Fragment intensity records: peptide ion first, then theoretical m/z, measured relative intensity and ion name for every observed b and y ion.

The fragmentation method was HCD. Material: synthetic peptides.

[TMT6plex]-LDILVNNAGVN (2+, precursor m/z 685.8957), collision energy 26
* [133.061,31] = y1
* [232.129,16] = y2
* [289.151,10] = y3
* [343.254,1] = b1
* [360.188,6] = y4
* [458.281,5] = b2
* [474.231,3] = y5
* [571.365,22] = b3
* [588.274,4] = y6
* [684.449,64] = b4
* [687.342,2] = y7
* [783.518,100] = b5
* [897.561,44] = b6
* [1011.604,28] = b7
* [1082.641,38] = b8
* [1139.662,74] = b9
* [1238.731,6] = b10

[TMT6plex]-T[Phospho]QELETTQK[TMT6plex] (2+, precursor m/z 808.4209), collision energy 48
* [376.276,100] = y1
* [411.184,11] = b1
* [504.334,49] = y2
* [605.382,36] = y3
* [668.285,5] = b3
* [706.430,26] = y4
* [835.472,13] = y5
* [948.556,8] = y6

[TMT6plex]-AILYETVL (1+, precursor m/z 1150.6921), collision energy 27
* [301.207,22] = b1
* [414.291,62] = b2
* [527.375,89] = b3
* [690.439,68] = b4
* [819.481,100] = b5
* [920.529,99] = b6
* [1019.597,97] = b7

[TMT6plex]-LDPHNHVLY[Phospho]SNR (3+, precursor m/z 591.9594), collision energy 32
* [175.119,9] = y1
* [346.700,3] = b4++
* [403.722,5] = b5++
* [458.281,100] = b2
* [472.251,16] = b6++
* [484.721,7] = y7++
* [521.785,5] = b7++
* [541.743,7] = y8++
* [619.224,3] = y4
* [658.798,75] = y10++
* [692.393,4] = b4
* [732.308,17] = y5
* [800.380,3] = b11++
* [806.436,5] = b5
* [831.376,15] = y6
* [968.435,6] = y7
* [1082.478,5] = y8

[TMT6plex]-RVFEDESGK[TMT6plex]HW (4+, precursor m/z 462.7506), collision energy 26
* [193.639,1] = b1++
* [205.097,10] = y1
* [342.156,7] = y2
* [378.721,1] = y4++
* [381.229,1] = b4++
* [422.237,11] = y5++
* [438.742,22] = b5++
* [486.759,7] = y6++
* [502.949,100] = b9+++
* [544.272,9] = y7++
* [546.780,1] = b7++
* [548.635,92] = b10+++
* [575.291,4] = b8++
* [608.793,4] = y8++
* [682.328,2] = y9++
* [753.919,6] = b9++
* [876.478,1] = b5

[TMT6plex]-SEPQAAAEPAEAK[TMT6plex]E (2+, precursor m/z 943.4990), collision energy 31
* [317.202,15] = b1
* [446.245,100] = b2
* [505.318,14] = y2
* [543.298,5] = b3
* [576.355,21] = y3
* [671.356,14] = b4
* [672.354,3] = y11++
* [705.398,9] = y4
* [720.880,10] = y12++
* [742.393,25] = b5
* [776.435,2] = y5
* [813.430,24] = b6
* [869.972,37] = b13++
* [873.488,84] = y6
* [884.468,23] = b7
* [1002.531,19] = y7
* [1013.510,51] = b8
* [1073.568,23] = y8
* [1144.605,19] = y9
* [1181.600,3] = b10
* [1215.642,12] = y10
* [1310.643,7] = b11
* [1381.680,3] = b12
* [1440.753,36] = y12
* [1569.796,3] = y13

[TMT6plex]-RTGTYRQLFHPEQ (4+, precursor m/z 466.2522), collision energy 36
* [147.076,39] = y1
* [193.639,3] = b1++
* [276.119,5] = y2
* [322.189,6] = b6+++
* [323.198,1] = b4++
* [364.875,8] = b7+++
* [373.172,22] = y3
* [386.271,3] = b1
* [402.570,15] = b8+++
* [404.729,2] = b5++
* [451.593,58] = b9+++
* [482.780,12] = b6++
* [497.279,100] = b10+++
* [529.630,3] = b11+++
* [546.809,9] = b7++
* [572.644,4] = b12+++
* [603.351,23] = b8++
* [676.885,71] = b9++
* [745.415,16] = b10++

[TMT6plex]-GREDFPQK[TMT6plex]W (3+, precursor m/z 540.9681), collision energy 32
* [205.097,1] = y1
* [222.150,1] = b2++
* [286.671,2] = b3++
* [344.185,100] = b4++
* [394.237,8] = y4++
* [417.719,10] = b5++
* [466.245,2] = b6++
* [530.275,4] = b7++
* [562.355,14] = y2
* [572.335,1] = b3
* [687.362,7] = b4
* [690.414,7] = y3
* [708.904,2] = b8++
* [787.466,30] = y4
* [834.431,3] = b5
* [934.535,35] = y5
* [1049.562,2] = y6
* [1059.542,2] = b7

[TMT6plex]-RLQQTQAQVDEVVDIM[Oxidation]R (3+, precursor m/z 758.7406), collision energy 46
* [175.119,100] = y1
* [193.639,18] = b1++
* [250.181,5] = b2++
* [314.211,18] = b3++
* [322.154,3] = y2
* [378.240,21] = b4++
* [386.271,29] = b1
* [428.764,30] = b5++
* [435.238,9] = y3
* [492.793,82] = b6++
* [499.355,30] = b2
* [528.312,35] = b7++
* [550.265,3] = y4
* [592.341,52] = b8++
* [627.414,27] = b3
* [641.875,6] = b9++
* [649.334,2] = y5
* [699.389,47] = b10++
* [763.910,11] = b11++
* [813.444,38] = b12++
* [856.520,20] = b5
* [984.579,20] = b6
* [1055.616,12] = b7
* [1183.674,6] = b8
* [1397.770,6] = b10
* [1526.812,2] = b11

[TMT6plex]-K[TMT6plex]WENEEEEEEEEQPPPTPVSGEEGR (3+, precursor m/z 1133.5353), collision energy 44
* [175.119,33] = y1
* [181.095,22] = y3++
* [232.140,49] = y2
* [294.218,9] = b1++
* [361.183,28] = y3
* [387.257,6] = b2++
* [415.704,10] = y8++
* [451.779,33] = b3++
* [490.226,5] = y4
* [508.800,20] = b4++
* [547.247,21] = y5
* [563.280,18] = y11++
* [573.321,49] = b5++
* [587.428,62] = b1
* [634.279,57] = y6
* [637.843,72] = b6++
* [702.364,57] = b7++
* [733.348,22] = y7
* [766.885,46] = b8++
* [773.507,14] = b2
* [830.400,100] = y8
* [831.407,69] = b9++
* [895.928,14] = b10++
* [902.550,20] = b3
* [931.448,22] = y9
* [1016.593,23] = b4
* [1028.501,75] = y10
* [1125.553,54] = y11
* [1145.635,20] = b5
* [1222.606,55] = y12
* [1274.678,14] = b6
* [1333.629,9] = b18++
* [1403.721,13] = b7
* [1532.763,7] = b8

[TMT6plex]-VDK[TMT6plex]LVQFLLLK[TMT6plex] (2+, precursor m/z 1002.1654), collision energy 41
* [329.239,16] = b1
* [376.276,100] = y1
* [444.266,66] = b2
* [489.360,61] = y2
* [507.342,12] = b5++
* [571.371,52] = b6++
* [602.444,39] = y3
* [644.905,58] = b7++
* [701.447,38] = b8++
* [715.528,24] = y4
* [757.989,10] = b9++
* [780.536,42] = y9++
* [801.523,56] = b3
* [838.050,7] = y10++
* [862.596,26] = y5
* [914.608,70] = b4
* [990.655,28] = y6
* [1013.676,60] = b5
* [1089.723,21] = y7
* [1141.734,69] = b6
* [1202.807,9] = y8
* [1288.803,49] = b7
* [1401.887,37] = b8
* [1514.971,21] = b9
* [1628.055,12] = b10

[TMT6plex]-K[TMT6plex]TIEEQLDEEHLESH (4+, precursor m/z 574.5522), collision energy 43
* [156.077,100] = y1
* [243.109,36] = y2
* [294.218,8] = b1++
* [311.651,9] = y5++
* [344.742,24] = b2++
* [372.151,14] = y3
* [401.284,28] = b3++
* [465.805,62] = b4++
* [485.235,13] = y4
* [530.326,51] = b5++
* [587.428,9] = b1
* [594.355,36] = b6++
* [622.294,5] = y5
* [650.897,5] = b7++
* [688.476,4] = b2
* [708.411,25] = b8++
* [772.932,6] = b9++
* [801.560,3] = b3
* [837.454,2] = b10++
* [930.602,5] = b4
* [1059.645,5] = b5

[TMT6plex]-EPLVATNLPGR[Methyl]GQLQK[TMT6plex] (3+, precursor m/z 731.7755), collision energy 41
* [359.213,100] = b1
* [376.276,27] = y1
* [456.266,13] = b2
* [504.334,19] = y2
* [563.848,11] = y8++
* [569.350,41] = b3
* [617.418,12] = y3
* [620.390,4] = y9++
* [668.418,29] = b4
* [727.936,7] = y11++
* [739.455,15] = b5
* [763.454,11] = y12++
* [802.498,23] = y5
* [812.988,9] = y13++
* [840.503,10] = b6
* [869.530,6] = y14++
* [909.525,7] = b15++
* [918.057,48] = y15++
* [954.546,15] = b7
* [1067.630,6] = b8
* [1126.689,10] = y8
* [1525.901,5] = y12